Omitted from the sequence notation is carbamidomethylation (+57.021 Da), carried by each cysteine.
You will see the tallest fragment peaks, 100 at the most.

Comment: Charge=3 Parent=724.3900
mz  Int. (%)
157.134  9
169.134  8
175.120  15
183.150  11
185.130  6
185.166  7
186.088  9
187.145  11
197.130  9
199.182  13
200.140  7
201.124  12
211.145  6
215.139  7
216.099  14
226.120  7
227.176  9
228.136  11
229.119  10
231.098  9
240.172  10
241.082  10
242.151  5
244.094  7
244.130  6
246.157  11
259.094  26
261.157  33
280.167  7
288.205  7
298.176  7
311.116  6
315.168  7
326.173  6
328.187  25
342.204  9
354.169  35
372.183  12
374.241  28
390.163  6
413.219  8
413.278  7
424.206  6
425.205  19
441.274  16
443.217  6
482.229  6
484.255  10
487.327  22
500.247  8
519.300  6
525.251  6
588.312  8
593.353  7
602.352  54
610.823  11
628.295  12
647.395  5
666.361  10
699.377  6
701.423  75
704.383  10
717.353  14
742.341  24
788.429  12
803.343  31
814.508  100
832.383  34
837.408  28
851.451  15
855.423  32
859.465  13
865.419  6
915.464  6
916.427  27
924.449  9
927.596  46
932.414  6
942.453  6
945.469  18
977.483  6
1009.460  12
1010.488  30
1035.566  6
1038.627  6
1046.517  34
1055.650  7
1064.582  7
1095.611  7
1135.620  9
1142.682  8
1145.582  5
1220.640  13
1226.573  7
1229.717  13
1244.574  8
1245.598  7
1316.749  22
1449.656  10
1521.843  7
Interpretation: EELAGQNLSSSQILVDILNK (confident)
Chemical formula: C93H159N25O34; Calculated mass: 2170.1481 Da; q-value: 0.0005; Protein match: DEAD/DEAH box helicase family protein (HWQ14_10605, A0A7H8UE78); Organism: Enterobacter cloacae; Measured neutral mass: 2170.148 Da; Order not fixed by the main ion series: L3-A4, G5-Q6, N19-K20
Identified fragments:
internal-LA-28	157.134
internal-LA	185.130
internal-GQ	186.088
internal-IL-28	199.182
internal-NL-28	200.140
internal-LS	201.124
internal-SQ	216.099
internal-IL	227.176
internal-NL	228.136
internal-DI	229.119
a(2)	231.098
b(2)-18	241.082
internal-QI	242.151
y(2)-17	244.130
b(2)	259.094
y(2)	261.157
internal-NLS	315.168
internal-LVD	328.187
internal-DIL	342.204
b(3)-18	354.169
y(3)	374.241
internal-SSSQ	390.163
internal-GQNL	413.219
b(4)-18	425.205
internal-ILVD	441.274
b(4)	443.217
b(5)-18	482.229
y(4)	487.327
y(5)	602.352
b(6)	628.295
y(6)	701.423
b(7)	742.341
y(7)	814.508
b(8)-18	837.408
b(8)	855.423
b(9)-18	924.449
y(8)	927.596
b(9)	942.453
y(9)-17	1038.627
y(9)	1055.650
y(10)	1142.682
b(12)-18	1226.573
y(11)	1229.717
b(12)	1244.574
y(12)	1316.749

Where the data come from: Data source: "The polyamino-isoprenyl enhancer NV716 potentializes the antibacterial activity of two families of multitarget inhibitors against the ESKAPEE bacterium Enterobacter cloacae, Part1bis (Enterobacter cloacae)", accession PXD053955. Source organism: Enterobacter cloacae. Sample details: strain: ATCC 23355; material: cell lysate; extract: streptavidin enrichment of click-labelled proteins. Protease: trypsin. Analysis was carried out on Q Exactive Plus. Fragment peaks have been charge-reduced to 1+ wherever their charge could be determined.